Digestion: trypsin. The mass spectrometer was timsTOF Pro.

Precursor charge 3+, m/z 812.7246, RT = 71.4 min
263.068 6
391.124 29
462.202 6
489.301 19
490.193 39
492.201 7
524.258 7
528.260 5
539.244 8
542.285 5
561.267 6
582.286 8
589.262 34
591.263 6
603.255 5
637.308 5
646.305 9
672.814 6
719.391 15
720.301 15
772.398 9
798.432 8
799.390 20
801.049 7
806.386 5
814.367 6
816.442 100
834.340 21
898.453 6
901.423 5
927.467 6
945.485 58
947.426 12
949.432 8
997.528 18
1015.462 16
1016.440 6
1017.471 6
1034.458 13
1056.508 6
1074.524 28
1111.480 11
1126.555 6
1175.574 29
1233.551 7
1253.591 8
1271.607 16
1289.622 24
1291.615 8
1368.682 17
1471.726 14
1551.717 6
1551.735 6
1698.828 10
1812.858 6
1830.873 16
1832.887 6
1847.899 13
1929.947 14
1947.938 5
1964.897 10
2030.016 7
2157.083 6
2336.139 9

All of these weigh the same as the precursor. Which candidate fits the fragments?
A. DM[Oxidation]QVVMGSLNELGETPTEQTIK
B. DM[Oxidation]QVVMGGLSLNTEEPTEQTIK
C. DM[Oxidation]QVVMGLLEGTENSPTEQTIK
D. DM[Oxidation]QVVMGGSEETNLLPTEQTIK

Candidate B. Compare the matched b and y ions: 9 for A, 16 for B, 9 for C and 10 for D.

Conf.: 0.99
Identified fragments:
489.301  y4
719.391  y6
816.442  y7
945.485  y8
1074.524  y9
1175.574  y10
1289.622  y11
1847.899  y17
263.068  b2
391.124  b3
490.193  b4
589.262  b5
720.301  b6
834.340  b8
947.426  b9
1034.458  b10
798.432  y7-H2O
927.467  y8-H2O
1056.508  y9-H2O
1271.607  y11-H2O
1471.726  y13-H2O
1830.873  y17-NH3
1929.947  y18-NH3
1016.440  b10-H2O
462.202  a4
561.267  a5